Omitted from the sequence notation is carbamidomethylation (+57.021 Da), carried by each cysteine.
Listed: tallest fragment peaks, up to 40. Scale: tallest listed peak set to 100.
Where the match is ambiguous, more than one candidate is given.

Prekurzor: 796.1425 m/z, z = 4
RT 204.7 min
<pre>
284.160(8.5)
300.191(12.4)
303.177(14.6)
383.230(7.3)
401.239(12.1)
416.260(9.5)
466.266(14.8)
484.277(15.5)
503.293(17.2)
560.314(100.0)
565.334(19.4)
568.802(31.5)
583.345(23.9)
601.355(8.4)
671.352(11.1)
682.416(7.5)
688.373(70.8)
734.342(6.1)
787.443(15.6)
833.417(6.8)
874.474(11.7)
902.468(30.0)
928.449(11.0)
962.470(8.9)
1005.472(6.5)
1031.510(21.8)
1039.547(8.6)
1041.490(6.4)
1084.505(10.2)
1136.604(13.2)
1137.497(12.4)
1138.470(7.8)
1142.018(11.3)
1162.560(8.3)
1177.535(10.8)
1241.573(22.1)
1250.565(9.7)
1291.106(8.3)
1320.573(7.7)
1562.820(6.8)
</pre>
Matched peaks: b3 at 300.191, y2 at 303.177, b4-H2O at 383.230, b4 at 401.239, y3 at 416.260, b5-H2O at 484.277, y4 at 503.293, y5 at 560.314, b6-H2O at 583.345, b6 at 601.355, y6-NH3 at 671.352, b7-H2O at 682.416, y6 at 688.373, y7 at 787.443, y8 at 902.468, y18(2+) at 1005.472, y9 at 1031.510, y20(2+) at 1084.505, y21(2+) at 1142.018, y10 at 1162.560, y22(2+) at 1177.535, y24(2+) at 1241.573, y25(2+) at 1291.106, b16 at 1562.820
Candidate: SVITTVVGAADSASRFPSASDMES[Formyl]VQGSIQR 90%
Modifications: formylation on S24
Chemical formula: C132H217N39O50S
Error: +1.6 ppm
Share of listed intensity explained: 71%
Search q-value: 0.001
Measured neutral mass: 3180.541 Da
Stretches of unproven order: S1-I3, T5-V6, G8-A9, S12-A13, S14-F16, P17-D21, Q30-R31

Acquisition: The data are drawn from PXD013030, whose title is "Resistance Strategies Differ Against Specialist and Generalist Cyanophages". Sample conditions: organism: Synechococcus; treatment: uninfected. Proteins were cut into peptides with trypsin. How were the spectra acquired? On Q Exactive, using HCD.